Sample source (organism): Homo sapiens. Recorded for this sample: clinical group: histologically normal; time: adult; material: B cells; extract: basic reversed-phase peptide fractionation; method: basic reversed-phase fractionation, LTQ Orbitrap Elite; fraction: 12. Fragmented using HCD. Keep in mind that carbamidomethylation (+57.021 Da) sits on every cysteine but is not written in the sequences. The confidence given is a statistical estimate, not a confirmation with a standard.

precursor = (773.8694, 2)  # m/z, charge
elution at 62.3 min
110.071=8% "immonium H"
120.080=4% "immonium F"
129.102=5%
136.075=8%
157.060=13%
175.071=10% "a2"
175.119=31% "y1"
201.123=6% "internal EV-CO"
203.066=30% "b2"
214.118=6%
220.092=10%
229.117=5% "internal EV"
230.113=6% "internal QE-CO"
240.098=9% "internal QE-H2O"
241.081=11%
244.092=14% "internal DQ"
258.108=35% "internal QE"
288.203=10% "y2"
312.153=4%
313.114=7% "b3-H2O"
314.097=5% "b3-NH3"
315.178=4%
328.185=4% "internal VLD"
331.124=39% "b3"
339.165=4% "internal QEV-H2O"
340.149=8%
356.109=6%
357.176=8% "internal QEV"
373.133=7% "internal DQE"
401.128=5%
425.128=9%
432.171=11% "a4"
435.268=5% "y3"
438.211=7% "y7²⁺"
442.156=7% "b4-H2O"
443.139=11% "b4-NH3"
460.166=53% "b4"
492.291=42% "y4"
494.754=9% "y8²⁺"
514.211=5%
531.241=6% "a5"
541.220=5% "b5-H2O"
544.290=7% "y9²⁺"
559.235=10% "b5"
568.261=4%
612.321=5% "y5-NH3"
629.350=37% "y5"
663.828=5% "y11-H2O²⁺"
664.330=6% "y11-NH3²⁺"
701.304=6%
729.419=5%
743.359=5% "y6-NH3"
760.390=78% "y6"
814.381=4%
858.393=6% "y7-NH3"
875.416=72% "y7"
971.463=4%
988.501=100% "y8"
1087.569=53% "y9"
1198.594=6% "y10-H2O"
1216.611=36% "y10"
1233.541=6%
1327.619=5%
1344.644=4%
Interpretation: SDQEVLDMHGFLR 99%
PTMs: none
Formula: C66H103N19O22S
Monoisotopic mass: 1545.7246 Da
Bond coverage: 11 of 12
Taxon: Homo sapiens